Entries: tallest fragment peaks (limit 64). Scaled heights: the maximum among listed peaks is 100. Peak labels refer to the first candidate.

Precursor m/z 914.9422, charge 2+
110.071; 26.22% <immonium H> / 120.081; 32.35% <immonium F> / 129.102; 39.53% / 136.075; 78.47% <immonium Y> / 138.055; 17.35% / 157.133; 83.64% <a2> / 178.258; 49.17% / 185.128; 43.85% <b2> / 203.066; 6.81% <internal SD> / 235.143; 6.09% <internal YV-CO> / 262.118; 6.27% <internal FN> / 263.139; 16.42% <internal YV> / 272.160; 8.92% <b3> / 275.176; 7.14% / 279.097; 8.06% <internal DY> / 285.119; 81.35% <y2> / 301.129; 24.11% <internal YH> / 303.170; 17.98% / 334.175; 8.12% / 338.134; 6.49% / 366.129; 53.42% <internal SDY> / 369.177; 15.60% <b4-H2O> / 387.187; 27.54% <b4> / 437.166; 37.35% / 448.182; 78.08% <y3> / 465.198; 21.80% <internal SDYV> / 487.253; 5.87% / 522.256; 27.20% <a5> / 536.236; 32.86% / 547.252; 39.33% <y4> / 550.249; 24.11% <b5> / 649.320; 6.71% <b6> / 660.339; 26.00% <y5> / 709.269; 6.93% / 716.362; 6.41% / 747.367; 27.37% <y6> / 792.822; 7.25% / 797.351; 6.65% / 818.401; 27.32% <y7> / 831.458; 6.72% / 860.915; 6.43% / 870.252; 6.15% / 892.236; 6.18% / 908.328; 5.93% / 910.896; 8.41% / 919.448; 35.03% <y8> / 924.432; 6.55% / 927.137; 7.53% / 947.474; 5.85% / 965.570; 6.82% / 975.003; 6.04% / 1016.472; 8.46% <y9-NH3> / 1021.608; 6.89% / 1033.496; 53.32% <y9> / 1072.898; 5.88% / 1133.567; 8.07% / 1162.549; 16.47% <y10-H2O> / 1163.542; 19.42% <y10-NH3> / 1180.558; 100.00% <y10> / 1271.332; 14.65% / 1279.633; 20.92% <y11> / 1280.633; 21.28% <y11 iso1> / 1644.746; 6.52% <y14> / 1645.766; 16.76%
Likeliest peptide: AISDYVFNTASLVYHE (0.99)
Error: +1.0 ppm
Organism: Homo sapiens
Observed mass: 1827.870 Da
Order taken from the database: A1-I2, H15-E16

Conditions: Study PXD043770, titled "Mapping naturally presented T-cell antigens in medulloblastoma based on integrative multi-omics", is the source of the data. Taxonomy: Homo sapiens. Experimental condition: material: brain tumor tissue; clinical group: medulloblastoma; extract: HLA class II immunoprecipitation (Tü39 and L243). The peptides were analyzed without enzymatic digestion. Instrument: Orbitrap Fusion Lumos (fragmentation by HCD).